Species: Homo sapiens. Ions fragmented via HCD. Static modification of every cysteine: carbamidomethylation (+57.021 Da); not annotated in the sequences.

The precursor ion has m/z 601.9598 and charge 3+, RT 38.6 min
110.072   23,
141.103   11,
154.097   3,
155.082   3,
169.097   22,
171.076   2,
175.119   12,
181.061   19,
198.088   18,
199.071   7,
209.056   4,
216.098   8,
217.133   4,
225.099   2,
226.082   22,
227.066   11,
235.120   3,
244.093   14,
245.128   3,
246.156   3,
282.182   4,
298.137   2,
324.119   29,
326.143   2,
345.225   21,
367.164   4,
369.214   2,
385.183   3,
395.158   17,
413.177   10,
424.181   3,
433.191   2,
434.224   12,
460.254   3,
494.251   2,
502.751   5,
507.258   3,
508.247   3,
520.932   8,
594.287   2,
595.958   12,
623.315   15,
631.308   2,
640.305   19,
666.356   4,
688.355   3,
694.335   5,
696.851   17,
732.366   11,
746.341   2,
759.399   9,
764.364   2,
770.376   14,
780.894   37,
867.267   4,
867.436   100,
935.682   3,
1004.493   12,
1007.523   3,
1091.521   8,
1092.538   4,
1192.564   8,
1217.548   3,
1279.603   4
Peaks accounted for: 175.119 y1 +R, 246.156 y2 +A, 345.225 y3 +V, 460.254 y4 +D, 623.315 y5 +Y, 770.376 y6 +F, 867.436 y7 +P, 434.224 y7(2+), 1004.493 y8 +H, 502.751 y8(2+), 1091.521 y9 +S, 1192.564 y10 +T, 1279.603 y11 +S, 640.305 y11(2+), 696.851 y12(2+) +L, 732.366 y13(2+) +A, 780.894 y14(2+) +P, 520.932 y14(3+), 244.093 b2 +QD, 631.308 y11-18(2+), 226.082 b2-18, 227.066 b2-17, 324.119 b3-17, 395.158 b4-17, 507.258 b5-18, 508.247 b5-17, 594.287 b6-18, 216.098 a2, 595.958 parent-18(3+), 141.103 internal PA-28, 169.097 internal PA, 217.133 internal PF-28, 225.099 internal SH, 235.120 internal HP, 245.128 internal PF, 282.182 internal PAL, 326.143 internal TSH, 369.214 internal PALS, 413.177 internal STSH, 110.072 immonium H
Proposed peptide: QDPALSTSHPFYDVAR, probability 0.99
Elemental formula: C80H118N22O26 | Mass error: -0.7 ppm | Bonds covered: 14 of 15 | Protein: Rho GTPase-activating protein 8 (ARHGAP8, P85298) | Position in protein: 4-19 | Species: Homo sapiens | Order not fixed by the main ion series: Q1-D2